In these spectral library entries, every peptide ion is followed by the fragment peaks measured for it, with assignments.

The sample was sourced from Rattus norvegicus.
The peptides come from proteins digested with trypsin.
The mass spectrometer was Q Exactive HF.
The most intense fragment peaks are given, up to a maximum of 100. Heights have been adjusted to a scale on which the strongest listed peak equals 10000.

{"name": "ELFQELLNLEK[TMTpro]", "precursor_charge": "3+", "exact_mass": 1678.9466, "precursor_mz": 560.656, "peak_list": [[110.071, 113], [120.081, 3992, "imm. F"], [136.076, 1361], [141.066, 136], [141.102, 127], [155.118, 257], [165.102, 562], [170.117, 103], [183.113, 774], [194.647, 191], [197.128, 808], [199.180, 266, "int. LL-28"], [200.139, 1232, "int. LN-28"], [201.123, 158], [211.107, 296], [215.139, 3032, "a2"], [225.123, 329, "b2-18"], [226.163, 322, "y1^2"], [227.175, 207, "int. LL"], [228.134, 1198, "int. LN"], [230.113, 178, "int. QE-28"], [230.170, 744], [232.177, 106], [233.164, 136], [233.180, 152], [240.098, 241, "int. QE-18"], [241.082, 347], [243.134, 1791, "b2"], [248.193, 130], [258.108, 1549, "int. QE"], [276.134, 2072, "int. FQ"], [296.197, 665], [304.129, 298], [305.214, 886, "intact tag"], [348.256, 378], [353.181, 338, "int. QEL-18"], [354.166, 553], [356.218, 326, "int. ELL"], [357.176, 302, "int. NLE"], [371.191, 1400, "int. QEL"], [388.150, 447], [388.288, 584], [389.218, 630, "int. LFQ"], [390.202, 300, "b3"], [405.176, 1599, "int. FQE"], [407.228, 265], [425.239, 291], [439.255, 181], [450.316, 547], [451.319, 10000, "y1"], [467.248, 359], [473.238, 228], [475.320, 326], [483.206, 349], [490.268, 200, "a4"], [500.252, 643, "b4-18"], [501.232, 350, "b4-17"], [518.261, 1313, "b4"], [534.219, 169], [546.256, 143], [562.351, 2761, "y2-18"], [579.359, 427], [580.362, 7510, "y2"], [586.323, 305], [596.292, 293], [604.362, 1479], [612.265, 204], [619.309, 269, "a5"], [629.292, 2040, "b5-18"], [631.344, 415], [647.303, 1838, "b5"], [675.435, 154, "y3-18"], [689.452, 147], [693.325, 545], [693.446, 2068, "y3"], [694.372, 284], [703.431, 502], [715.365, 453], [717.446, 1274], [732.393, 334, "a6"], [742.376, 447, "b6-18"], [755.279, 871], [760.387, 1218, "b6"], [772.451, 272], [773.290, 1335], [786.431, 159], [789.475, 123, "y4-18"], [790.462, 506, "y4-17"], [807.488, 1196, "y4"], [818.456, 185], [873.472, 355, "b7"], [880.510, 109], [903.546, 190, "y5-17"], [920.573, 255, "y5"], [970.489, 104, "b8-17"], [987.513, 141, "b8"], [1020.569, 325], [1046.558, 119], [1115.580, 127], [1431.733, 193]]}
Certainty: near certain

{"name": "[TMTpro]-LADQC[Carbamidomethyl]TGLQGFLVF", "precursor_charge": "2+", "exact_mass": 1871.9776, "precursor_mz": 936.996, "peak_list": [[120.081, 1506, "imm. F"], [143.118, 316, "int. GL-28"], [158.092, 106, "int. QG-28"], [166.086, 235, "y1"], [171.113, 293, "int. GL"], [177.102, 255, "int. GF-28"], [185.165, 732, "int. LV-28"], [186.087, 771, "int. QG"], [205.097, 435, "int. GF"], [213.160, 452, "int. LV"], [233.165, 247, "int. FL-28"], [242.150, 395, "int. LQ"], [261.159, 280, "int. FL"], [265.155, 487, "y2"], [272.159, 311, "int. TGL"], [282.145, 189], [287.150, 277], [299.171, 442, "int. GLQ"], [302.685, 147], [305.161, 372], [311.198, 151], [316.129, 165], [318.181, 806, "int. GFL"], [333.156, 843, "int. QGF"], [356.193, 214, "int. GLQG"], [390.303, 189, "a1"], [417.249, 126, "int. GFLV"], [418.246, 143], [418.298, 997, "b1"], [425.226, 104], [429.213, 141], [429.735, 119], [433.738, 299], [437.724, 113], [446.241, 160, "int. LQGF"], [457.240, 129], [458.242, 137], [479.243, 159], [488.248, 408], [489.335, 881, "b2"], [503.751, 196], [507.753, 106], [508.246, 196], [536.309, 113], [560.249, 104], [581.815, 209], [582.306, 497], [603.359, 129], [604.362, 1947, "b3"], [621.389, 176], [637.330, 274], [646.337, 136], [666.333, 201], [704.426, 193, "a4"], [731.419, 165], [732.421, 3408, "b4"], [739.373, 147], [748.381, 105], [749.447, 764], [799.429, 273], [801.441, 1018], [864.456, 496, "a5"], [867.452, 227], [884.479, 1958], [891.448, 124], [892.451, 3347, "b5"], [902.490, 1155], [941.500, 748], [949.465, 104], [959.511, 520], [965.504, 236, "a6"], [975.488, 409, "b6-18"], [993.499, 2246, "b6"], [1006.493, 129], [1026.590, 190], [1031.507, 487], [1032.510, 4768, "b7-18"], [1033.496, 195, "b7-17"], [1050.520, 6709, "b7"], [1053.582, 181], [1067.548, 299], [1135.610, 1091, "a8"], [1145.594, 124, "b8-18"], [1163.604, 4236, "b8"], [1180.632, 227], [1182.643, 328], [1187.546, 107], [1191.556, 101], [1239.664, 222], [1263.670, 183, "a9"], [1291.663, 932, "b9"], [1329.671, 798], [1348.684, 10000, "b10"], [1448.745, 294], [1467.756, 269, "a11"], [1495.754, 403, "b11"]]}
Certainty: near certain

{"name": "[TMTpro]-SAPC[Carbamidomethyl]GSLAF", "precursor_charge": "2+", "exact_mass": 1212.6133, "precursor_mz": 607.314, "peak_list": [[110.071, 335], [115.087, 787], [117.066, 144, "int. GS-28"], [120.081, 1125, "imm. F"], [136.076, 204], [145.061, 308, "int. GS"], [155.118, 168], [157.133, 369, "int. LA-28"], [166.086, 2208, "y1"], [167.081, 317], [173.128, 319, "int. SL-28"], [175.119, 120], [185.128, 359, "int. LA"], [191.118, 177], [201.123, 222, "int. SL"], [212.139, 140], [224.103, 427], [230.096, 413, "int. PC[Carbamidomethyl]-28"], [230.170, 326], [232.177, 118], [233.180, 231], [237.123, 1160, "y2"], [240.134, 243], [258.090, 544, "int. PC[Carbamidomethyl]"], [280.180, 102], [287.081, 208], [305.214, 575, "intact tag"], [306.177, 144], [315.112, 238, "int. PC[Carbamidomethyl]G"], [323.225, 240], [334.688, 192], [346.690, 449], [374.149, 151], [374.235, 135], [376.288, 147], [378.204, 277], [384.134, 1305], [392.246, 1349, "b1"], [402.144, 333, "int. PC[Carbamidomethyl]GS"], [404.283, 419], [409.711, 270], [418.298, 337], [435.289, 521, "a2"], [440.283, 144], [445.273, 877, "b2-18"], [451.320, 681], [462.280, 363], [463.283, 10000, "b2"], [466.253, 412], [517.367, 351], [550.388, 117], [560.336, 1622, "b3"], [577.362, 2169], [589.327, 135], [598.388, 399], [616.435, 307], [629.357, 1866], [664.435, 160], [686.379, 2542], [692.372, 489, "a4"], [697.457, 242], [720.367, 2698, "b4"], [763.504, 331], [777.388, 2578, "b5"], [810.540, 315], [834.407, 101], [836.425, 1672, "a6"], [845.408, 144], [846.409, 8921, "b6-18"], [863.417, 133], [864.420, 7134, "b6"], [909.608, 107], [949.509, 348, "a7"], [959.494, 175, "b7-18"], [977.504, 431, "b7"], [1052.678, 1506], [1056.691, 1224], [1213.815, 1827]]}
Certainty: near certain

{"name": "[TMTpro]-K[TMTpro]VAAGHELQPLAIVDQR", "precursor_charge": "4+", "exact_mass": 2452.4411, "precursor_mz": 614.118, "peak_list": [[110.071, 3677, "imm. H"], [157.133, 118], [167.093, 145], [169.097, 130], [175.119, 526, "y1"], [183.149, 721, "int. PL-28"], [197.128, 118], [211.144, 409, "int. PL"], [215.139, 137], [225.124, 137], [230.170, 289], [233.180, 195], [256.129, 131], [267.109, 118, "int. HE"], [282.182, 701, "int. PLA"], [285.167, 178, "y2-18"], [286.151, 321, "y2-17"], [303.178, 4290, "y2"], [305.214, 332, "intact tag"], [323.225, 278], [367.270, 167], [388.288, 292], [393.213, 164], [395.265, 259, "int. PLAI"], [404.282, 147], [418.204, 262, "y3"], [447.289, 220], [451.320, 637], [471.963, 168], [508.975, 239], [517.273, 591, "y4"], [522.357, 140], [560.373, 321], [609.361, 164, "int. PLAIVD"], [629.872, 122], [630.357, 1083, "y5"], [701.394, 2627, "y6"], [720.418, 121], [737.517, 211, "b1"], [746.411, 404], [759.477, 238], [814.478, 1268, "y7"], [824.489, 148], [836.586, 245, "b2"], [859.495, 196], [875.544, 258], [879.556, 151], [894.505, 250, "y8-17"], [907.622, 602, "b3"], [911.530, 8267, "y8"], [978.659, 847, "b4"], [995.686, 232], [1012.606, 238], [1015.614, 140], [1016.612, 587], [1021.579, 348, "y9-18"], [1022.564, 749, "y9-17"], [1035.680, 8706, "b5"], [1039.590, 879, "y9"], [1066.626, 536], [1070.637, 847], [1091.743, 1355], [1113.652, 134], [1117.640, 121], [1128.747, 170], [1140.642, 215], [1141.646, 553], [1144.658, 810], [1144.744, 4297, "a6"], [1152.675, 515, "y10"], [1172.739, 6499, "b6"], [1227.761, 2441], [1250.760, 119], [1253.730, 612], [1263.696, 136, "y11-18"], [1273.787, 2251, "a7"], [1281.717, 173, "y11"], [1283.771, 172, "b7-18"], [1301.782, 10000, "b7"], [1368.858, 280], [1382.792, 653], [1385.796, 487], [1386.871, 486, "a8"], [1386.885, 278], [1404.872, 442], [1414.866, 3074, "b8"], [1431.892, 1113], [1514.929, 654, "a9"], [1518.854, 155], [1522.868, 237], [1542.925, 2998, "b9"], [1593.952, 172], [1639.979, 276, "b10"], [1663.976, 156], [1679.989, 1682], [1707.042, 121], [1708.985, 128], [1839.119, 995], [1839.998, 152], [2436.414, 151]]}
Certainty: near certain

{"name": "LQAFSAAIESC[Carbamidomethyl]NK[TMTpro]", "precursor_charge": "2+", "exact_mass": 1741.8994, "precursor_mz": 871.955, "peak_list": [[110.071, 687], [120.081, 1205, "imm. F"], [138.055, 719], [155.081, 327], [157.133, 337], [159.076, 472, "int. SA"], [175.119, 439], [187.071, 554], [191.118, 506, "int. AF-28"], [200.103, 781, "int. QA"], [201.087, 314], [204.086, 362], [213.087, 337], [214.155, 341, "a2"], [219.113, 571, "int. AF"], [225.123, 1059, "b2-17"], [230.113, 784, "int. SAA"], [230.170, 1967], [231.097, 329], [232.177, 431], [233.180, 582], [241.082, 1141], [242.150, 6465, "b2"], [259.092, 836], [288.134, 1273, "int. AFS-18"], [296.159, 405, "b3-17"], [305.214, 2988, "intact tag"], [306.145, 1057, "int. AFS"], [313.187, 5073, "b3"], [323.225, 815], [325.187, 500], [339.203, 487], [343.197, 623, "int. SAAI"], [347.171, 809, "int. QAF"], [359.172, 879], [376.252, 482], [377.182, 1030, "int. AFSA"], [382.208, 653], [388.288, 3169], [399.167, 626], [400.217, 580], [414.232, 551], [430.208, 460], [432.261, 491], [448.219, 1207], [451.320, 5093, "y1"], [453.245, 702], [462.271, 354], [470.204, 754], [471.255, 477], [486.270, 335], [488.214, 530], [490.265, 481], [505.293, 601], [522.357, 1854], [524.283, 436], [543.293, 331], [548.336, 573, "y2-17"], [559.251, 470], [561.304, 576], [562.352, 435], [565.363, 2717, "y2"], [576.277, 464], [593.394, 822], [618.323, 562, "b6"], [619.373, 360], [634.337, 937], [638.314, 435], [671.351, 523, "b7-18"], [689.362, 614, "b7"], [697.352, 417], [707.335, 706], [725.345, 1465], [725.394, 3435, "y3"], [748.416, 336], [795.398, 336, "y4-17"], [812.425, 8291, "y4"], [844.418, 926], [854.405, 315], [923.456, 1553, "y5-18"], [924.443, 679, "y5-17"], [941.468, 10000, "y5"], [1037.529, 347, "y6-17"], [1054.553, 5811, "y6"], [1096.581, 363], [1108.563, 369, "y7-17"], [1125.590, 4934, "y7"], [1137.676, 943], [1196.627, 2761, "y8"], [1226.626, 477], [1252.702, 1823], [1265.648, 337, "y9-18"], [1283.660, 3286, "y9"], [1353.750, 966], [1381.744, 3572], [1430.728, 903, "y10"], [1501.766, 893, "y11"], [1581.819, 557], [1585.830, 1273], [1742.954, 1384]]}
Certainty: near certain